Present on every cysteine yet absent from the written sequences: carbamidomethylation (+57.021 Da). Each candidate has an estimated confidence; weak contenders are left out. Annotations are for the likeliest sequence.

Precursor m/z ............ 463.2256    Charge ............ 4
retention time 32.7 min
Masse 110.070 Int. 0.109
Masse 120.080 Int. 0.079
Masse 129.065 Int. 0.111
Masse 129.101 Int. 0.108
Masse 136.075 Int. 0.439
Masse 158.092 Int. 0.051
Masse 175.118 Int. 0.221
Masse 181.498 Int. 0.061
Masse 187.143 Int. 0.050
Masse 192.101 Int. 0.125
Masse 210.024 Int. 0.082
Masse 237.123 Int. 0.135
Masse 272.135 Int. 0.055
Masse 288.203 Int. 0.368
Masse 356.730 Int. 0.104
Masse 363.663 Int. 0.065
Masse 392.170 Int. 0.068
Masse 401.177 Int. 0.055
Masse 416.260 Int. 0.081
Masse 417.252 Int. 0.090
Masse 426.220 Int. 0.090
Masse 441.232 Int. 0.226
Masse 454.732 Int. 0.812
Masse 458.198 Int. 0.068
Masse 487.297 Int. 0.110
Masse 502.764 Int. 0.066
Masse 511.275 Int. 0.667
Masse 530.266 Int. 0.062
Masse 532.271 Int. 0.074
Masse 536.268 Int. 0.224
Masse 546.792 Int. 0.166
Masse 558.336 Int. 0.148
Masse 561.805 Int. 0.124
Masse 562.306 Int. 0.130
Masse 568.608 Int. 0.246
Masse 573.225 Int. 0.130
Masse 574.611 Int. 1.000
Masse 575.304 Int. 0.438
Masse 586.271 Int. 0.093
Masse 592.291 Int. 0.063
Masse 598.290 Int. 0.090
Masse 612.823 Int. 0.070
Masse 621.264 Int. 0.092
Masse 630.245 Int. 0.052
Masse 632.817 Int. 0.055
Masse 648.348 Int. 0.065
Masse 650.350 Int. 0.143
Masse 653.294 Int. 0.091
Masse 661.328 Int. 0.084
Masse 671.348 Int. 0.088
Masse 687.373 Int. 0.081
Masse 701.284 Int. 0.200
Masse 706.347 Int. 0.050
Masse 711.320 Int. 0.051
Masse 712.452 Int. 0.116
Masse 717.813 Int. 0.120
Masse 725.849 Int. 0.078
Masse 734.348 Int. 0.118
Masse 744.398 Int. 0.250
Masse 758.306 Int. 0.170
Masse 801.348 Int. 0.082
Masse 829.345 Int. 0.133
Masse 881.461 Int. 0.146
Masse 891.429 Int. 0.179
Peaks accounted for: {"175.12": "y1 +R", "288.20": "y2 +L", "532.27": "y4 +DE", "426.22": "y6++ +YR", "454.73": "y7++ +G", "511.28": "y8++ +L", "546.79": "y9++ +A", "575.30": "y10++ +G", "632.82": "y11++ +D", "661.33": "y12++ +G", "725.85": "y13++ +E", "536.27": "y14+++ +R", "574.61": "y15+++ +D", "598.29": "y16+++ +A", "129.07": "b2 +GA", "701.28": "b7", "758.31": "b8 +G", "829.35": "b9 +A", "158.09": "y1-NH3", "671.35": "y5-NH3", "891.43": "y7-NH3", "502.76": "y8-NH3++", "801.35": "a9", "272.14": "int(DR)", "401.18": "int(DRE)", "458.20": "int(DREG)", "136.08": "imm Y"}
Candidate sequences:
1) GADREGDGALGYRDELR - 99%
Modified residues: none; Formula: C75H120N26O29; Monoisotopic mass: 1848.8715 Da; Precursor mass error: +1.0 ppm; Matched intensity: 61%; Bonds covered: 14 of 16; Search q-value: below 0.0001; Protein: RNA recognition motif-containing protein (TGME49_304760, S8GDK9); Location: 1317-1333; Organism: Toxoplasma gondii

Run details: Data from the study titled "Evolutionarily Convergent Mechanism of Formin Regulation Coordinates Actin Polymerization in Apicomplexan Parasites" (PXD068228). Organism: Toxoplasma gondii ME49. Proteolysis: trypsin. Acquired on Orbitrap Eclipse.